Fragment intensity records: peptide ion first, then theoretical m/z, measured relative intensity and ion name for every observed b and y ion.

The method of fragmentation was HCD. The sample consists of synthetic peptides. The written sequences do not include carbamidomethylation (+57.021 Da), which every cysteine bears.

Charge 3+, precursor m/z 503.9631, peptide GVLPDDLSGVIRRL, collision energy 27
132.102	1	y1+
157.097	9	b2+
270.181	7	b3+
288.203	1	y2+
357.243	1	y6++
367.234	1	b4+
400.759	1	y7++
457.301	4	y8++
514.814	6	y9++
572.328	7	y10++
611.843	1	b12++
620.854	100	y11++
677.396	16	y12++
713.478	1	y6+

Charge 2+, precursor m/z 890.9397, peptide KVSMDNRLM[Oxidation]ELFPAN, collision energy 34
133.061	12	y1+
204.098	19	y2+
228.171	7	b2+
301.151	100	y3+
448.219	21	y4+
546.270	6	b9++
610.792	39	b10++
667.334	30	b11++
740.868	17	b12++
789.394	5	b13++
1220.576	9	b10+
1220.609	9	y10+
1333.660	11	b11+
1480.729	7	b12+

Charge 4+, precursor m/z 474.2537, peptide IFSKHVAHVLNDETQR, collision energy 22
175.119	4	y1+
202.616	9	y3++
261.160	7	b2+
303.178	23	y2+
324.651	4	y5++
340.531	1	b9+++
356.711	1	b6++
378.226	10	b10+++
381.672	7	y6++
404.225	100	y3+
416.240	15	b11+++
438.215	1	y7++
454.582	52	b12+++
460.759	18	b8++
473.576	5	y12+++
476.287	1	b4+
497.597	23	b13+++
510.293	40	b9++
516.274	4	y13+++
531.279	5	b14+++
533.268	18	y4+
545.285	26	y14+++
566.835	21	b10++
591.797	2	y10++
594.308	51	y15+++
623.856	16	b11++
641.331	4	y11++
648.295	16	y5+
681.370	79	b12++
709.860	3	y12++
745.891	23	b13++
762.338	24	y6+
875.422	1	y7+

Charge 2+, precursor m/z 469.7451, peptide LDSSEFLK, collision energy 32
147.113	16	y1+
229.118	41	b2+
260.197	22	y2+
316.150	2	b3+
407.265	21	y3+
532.225	1	b5+
536.308	7	y4+
623.340	14	y5+
679.293	3	b6+
710.372	100	y6+
825.399	98	y7+

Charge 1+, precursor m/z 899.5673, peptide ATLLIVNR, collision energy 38
173.092	13	b2+
175.119	53	y1+
286.176	73	b3+
289.162	15	y2+
388.230	15	y3+
399.260	100	b4+
501.314	10	y4+
512.344	18	b5+
611.413	3	b6+
614.398	6	y5+
727.482	5	y6+
828.530	1	y7+

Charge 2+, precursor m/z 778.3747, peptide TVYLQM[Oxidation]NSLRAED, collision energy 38
134.045	4	y1+
201.123	100	b2+
364.187	43	b3+
476.214	2	y8++
477.271	4	b4+
490.226	25	y4+
540.243	4	y9++
596.785	2	y10++
603.310	17	y5+
690.342	24	y6+
804.385	40	y7+
951.420	35	y8+
1079.479	25	y9+
1192.563	16	y10+
1222.625	5	b10+
1355.626	9	y11+

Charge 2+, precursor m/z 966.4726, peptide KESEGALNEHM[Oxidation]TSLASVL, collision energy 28
132.102	14	y1+
258.145	11	b2+
474.219	11	b4+
602.278	100	b6+
621.775	18	b11++
672.298	13	b12++
715.814	23	b13++
772.357	45	b14++
807.875	88	b15++
829.405	11	b8+
851.391	56	b16++
900.925	96	b17++
958.448	16	b9+
1095.506	13	b10+
1242.542	9	b11+

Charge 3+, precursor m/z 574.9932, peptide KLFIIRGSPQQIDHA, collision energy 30
227.114	29	y2+
228.116	2	y4++
242.186	9	b2+
342.141	15	y3+
389.255	3	b3+
404.701	3	y7++
455.225	4	y4+
458.292	2	b8++
502.339	1	b4+
506.819	1	b9++
554.778	2	y10++
570.848	4	b10++
583.283	3	y5+
611.320	9	y11++
615.423	1	b5+
634.877	5	b11++
667.862	19	y12++
691.419	2	b12++
711.342	1	y6+
741.397	100	y13++
748.933	10	b13++
797.939	61	y14++
808.395	4	y7+
915.577	2	b8+
952.448	2	y9+

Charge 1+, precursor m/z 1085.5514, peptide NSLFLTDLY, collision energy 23
202.082	2	b2+
295.165	2	y2+
315.166	24	b3+
410.192	2	y3+
462.235	57	b4+
511.240	6	y4+
575.319	54	b5+
624.324	27	y5+
676.366	35	b6+
771.392	26	y6+
791.393	89	b7+
884.476	7	y7+
904.477	100	b8+
971.508	1	y8+

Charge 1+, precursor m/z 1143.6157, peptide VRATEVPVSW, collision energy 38
205.097	12	y1+
256.177	24	b2+
292.129	44	y2+
327.214	7	b3+
391.198	3	y3+
428.262	9	b4+
488.250	26	y4+
557.304	100	b5+
587.319	3	y5+
656.373	17	b6+
753.425	3	b7+
852.494	5	b8+
939.526	9	b9+
1044.547	2	y9+

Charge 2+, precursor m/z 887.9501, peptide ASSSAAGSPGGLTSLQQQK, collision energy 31
147.113	3	y1+
159.076	5	b2+
246.108	4	b3+
275.171	4	y2+
333.140	4	b4+
403.230	5	y3+
404.178	9	b5+
475.215	5	b6+
531.289	14	y4+
532.236	3	b7+
578.820	10	y11++
619.268	8	b8+
622.336	3	y12++
644.373	6	y5+
721.884	2	y15++
731.405	14	y6+
832.452	15	y7+
945.536	5	y8+
1002.558	7	y9+
1059.579	8	y10+
1156.632	100	y11+
1243.664	14	y12+
1300.686	33	y13+
1371.723	20	y14+

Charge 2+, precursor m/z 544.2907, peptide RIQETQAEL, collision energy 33
132.102	39	y1+
261.145	7	y2+
270.192	6	b2+
314.674	8	b5++
332.182	4	y3+
378.704	3	b6++
398.251	22	b3+
414.222	11	b7++
527.294	33	b4+
628.341	30	b5+
756.400	91	b6+
827.437	100	b7+
956.480	56	b8+

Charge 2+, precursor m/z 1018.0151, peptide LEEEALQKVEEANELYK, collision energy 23
147.113	11	y1+
243.134	9	b2+
310.176	86	y2+
423.260	34	y3+
552.303	15	y4+
572.256	60	b5+
666.346	15	y5+
685.340	52	b6+
685.346	52	b12++
732.391	12	y12++
737.383	58	y6+
742.367	13	b13++
767.909	49	y13++
806.889	71	b14++
813.399	55	b7+
832.430	63	y14++
863.431	44	b15++
866.425	56	y7+
896.952	100	y15++
941.494	37	b8+
944.962	33	b16++
995.468	95	y8+
1040.562	79	b9+
1094.536	74	y9+
1169.605	19	b10+
1222.631	82	y10+
1298.647	41	b11+
1350.690	54	y11+
1369.685	12	b12+
1725.854	14	b15+